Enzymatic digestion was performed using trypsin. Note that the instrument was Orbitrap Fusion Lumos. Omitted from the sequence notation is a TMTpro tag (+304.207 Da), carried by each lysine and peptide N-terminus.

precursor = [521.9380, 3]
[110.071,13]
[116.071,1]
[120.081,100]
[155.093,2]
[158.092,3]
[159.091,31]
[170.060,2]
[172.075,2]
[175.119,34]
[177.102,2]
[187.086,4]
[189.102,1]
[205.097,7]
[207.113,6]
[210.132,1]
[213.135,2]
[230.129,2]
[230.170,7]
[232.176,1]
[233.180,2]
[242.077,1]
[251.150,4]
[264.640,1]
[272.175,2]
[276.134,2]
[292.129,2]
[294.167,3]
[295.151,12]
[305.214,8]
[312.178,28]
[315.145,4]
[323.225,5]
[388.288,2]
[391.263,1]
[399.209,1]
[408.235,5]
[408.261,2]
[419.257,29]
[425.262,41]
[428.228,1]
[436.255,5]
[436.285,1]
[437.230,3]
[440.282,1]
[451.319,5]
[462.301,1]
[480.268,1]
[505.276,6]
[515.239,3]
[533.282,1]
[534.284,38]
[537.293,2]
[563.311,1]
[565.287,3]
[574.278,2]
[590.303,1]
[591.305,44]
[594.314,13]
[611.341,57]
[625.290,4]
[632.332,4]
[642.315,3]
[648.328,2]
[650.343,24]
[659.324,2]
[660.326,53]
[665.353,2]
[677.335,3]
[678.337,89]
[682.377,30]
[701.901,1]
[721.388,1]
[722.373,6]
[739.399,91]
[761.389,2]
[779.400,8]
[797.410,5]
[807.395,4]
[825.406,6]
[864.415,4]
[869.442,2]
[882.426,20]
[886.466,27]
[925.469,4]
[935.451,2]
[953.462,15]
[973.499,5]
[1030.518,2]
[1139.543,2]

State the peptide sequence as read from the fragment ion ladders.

The precursor ion at m/z 521.9380 carries charge 3+, so its neutral mass is 1562.792 Da.

The y ions, taken from the C-terminus, build up from water plus a proton (19.018):
y1 175.119: +156.101 = R
y2 312.178: +137.059 = H
y3 425.262: +113.084 = L/I
y4 611.341: +186.079 = W
y5 682.377: +71.036 = A
y6 739.399: +57.022 = G
y7 886.466: +147.067 = F
y8 973.499: +87.033 = S
y9 1030.518: +57.019 = G
Subtract the last y ion from the whole peptide (MH+): 533.28 = a gap that may be D + N, after taking off the terminal +304.21 (this step gives no order)

b series from the N-terminal end, starting value H+ (1.007):
b1 419.257: +418.250 = N with the terminal +304.21
b2 534.284: +115.027 = D
b3 591.305: +57.021 = G
b4 678.337: +87.032 = S
b5 825.406: +147.069 = F
b6 882.426: +57.020 = G
b7 953.462: +71.036 = A
b8 1139.543: +186.081 = W
Subtracting water and the last b ion from MH+: 406.25 = a gap, left open

NDGSFGAWLHR, calculated mass 1562.791 Da, is the peptide that was matched. The steps do not tell L from I, so the letters chosen there are not shown by the ladders.

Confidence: 99%
Peak labels: imm H at 110.07, imm F at 120.08, y1-NH3+ at 158.09, imm W at 159.09, y1+ at 175.12, int(FG-CO) at 177.10, int(FG) at 205.10, y3++ at 213.14, int(LH) at 251.15, int(FGA) at 276.13, int(GSF) at 292.13, y2-H2O+ at 294.17, y2-NH3+ at 295.15, intact tag at 305.21, y2+ at 312.18, int(GAW) at 315.15, a1+ at 391.26, y3-NH3+ at 408.24, b1+ at 419.26, y3+ at 425.26, int(GAWL) at 428.23, int(WLH) at 437.23, b2+ at 534.28, a3+ at 563.31, b3-NH3+ at 574.28, b3+ at 591.31, y4-NH3+ at 594.31, y4+ at 611.34, a4+ at 650.34, b4-H2O+ at 660.33, y5-NH3+ at 665.35, b4+ at 678.34, y5+ at 682.38, y6-NH3+ at 722.37, y6+ at 739.40, a5+ at 797.41, b5-H2O+ at 807.40, b5+ at 825.41, b6-H2O+ at 864.42, y7-NH3+ at 869.44, b6+ at 882.43, y7+ at 886.47, a7+ at 925.47, b7-H2O+ at 935.45, b7+ at 953.46, y8+ at 973.50, y9+ at 1030.52, b8+ at 1139.54